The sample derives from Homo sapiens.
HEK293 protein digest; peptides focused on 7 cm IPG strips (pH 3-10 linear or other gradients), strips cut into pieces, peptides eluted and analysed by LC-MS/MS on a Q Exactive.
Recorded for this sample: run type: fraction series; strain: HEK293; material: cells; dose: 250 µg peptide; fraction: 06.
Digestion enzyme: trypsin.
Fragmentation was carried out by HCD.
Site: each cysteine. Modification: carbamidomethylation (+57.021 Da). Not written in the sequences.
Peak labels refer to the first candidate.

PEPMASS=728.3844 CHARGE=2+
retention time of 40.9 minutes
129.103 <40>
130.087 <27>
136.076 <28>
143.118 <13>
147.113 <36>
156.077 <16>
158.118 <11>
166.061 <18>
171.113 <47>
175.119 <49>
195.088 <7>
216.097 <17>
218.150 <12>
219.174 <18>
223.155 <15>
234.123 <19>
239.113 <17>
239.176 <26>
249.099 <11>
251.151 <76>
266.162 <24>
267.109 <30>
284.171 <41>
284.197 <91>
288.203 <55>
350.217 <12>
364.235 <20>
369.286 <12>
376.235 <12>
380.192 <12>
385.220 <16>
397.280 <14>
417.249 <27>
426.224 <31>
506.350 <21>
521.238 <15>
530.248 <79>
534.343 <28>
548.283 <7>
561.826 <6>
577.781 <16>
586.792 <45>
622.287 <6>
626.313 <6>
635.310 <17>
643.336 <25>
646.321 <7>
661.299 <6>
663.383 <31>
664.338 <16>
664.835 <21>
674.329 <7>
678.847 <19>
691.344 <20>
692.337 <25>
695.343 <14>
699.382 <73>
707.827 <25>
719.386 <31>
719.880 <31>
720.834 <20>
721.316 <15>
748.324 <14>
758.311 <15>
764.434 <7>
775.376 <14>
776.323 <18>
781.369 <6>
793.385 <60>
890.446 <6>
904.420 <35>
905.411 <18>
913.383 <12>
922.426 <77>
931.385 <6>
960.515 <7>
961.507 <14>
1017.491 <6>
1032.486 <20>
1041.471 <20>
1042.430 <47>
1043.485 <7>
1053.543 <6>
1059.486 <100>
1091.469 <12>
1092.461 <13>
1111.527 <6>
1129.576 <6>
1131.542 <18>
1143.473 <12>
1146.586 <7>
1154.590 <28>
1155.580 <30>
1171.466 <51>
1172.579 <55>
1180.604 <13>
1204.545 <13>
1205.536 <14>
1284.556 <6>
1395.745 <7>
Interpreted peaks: 147.113 y1, 284.171 y2, 385.220 y3, 548.283 y4, 635.310 y5, 692.337 y6, 793.385 y7, 922.426 y8, 1059.486 y9, 530.248 y9²⁺, 643.336 y11²⁺, 678.847 y12²⁺, 171.113 b2, 284.197 b3, 397.280 b4, 534.343 b5, 663.383 b6, 764.434 b7, 1172.579 b11, 586.792 b11²⁺, 129.103 y1-H2O, 130.087 y1-NH3, 266.162 y2-H2O, 674.329 y6-H2O, 775.376 y7-H2O, 904.420 y8-H2O, 905.411 y8-NH3, 1041.471 y9-H2O, 521.238 y9-H2O²⁺, 577.781 y10-H2O²⁺, 1053.543 b10-H2O, 1154.590 b11-H2O, 646.321 b12-H2O²⁺, 143.118 a2, 369.286 a4, 719.386 precursor-H2O²⁺, 719.880 precursor-NH3²⁺, 223.155 int LH-CO, 239.113 int TH, 249.099 int HE-H2O, 251.151 int LH, 267.109 int HE, 364.235 int ILH, 380.192 int LHE, 136.076 imm. Y
Candidate: VAILHETGSYTHK
Confidence: 99%
Other possibilities: nothing close
Modified residues: none
Chemical formula: C65H102N18O20
Theoretical neutral mass: 1454.7518 Da
Precursor error: +1.7 ppm
Intensity explained: 59%
Cleavages seen: 12 of 12
Measured neutral mass: 1454.754 Da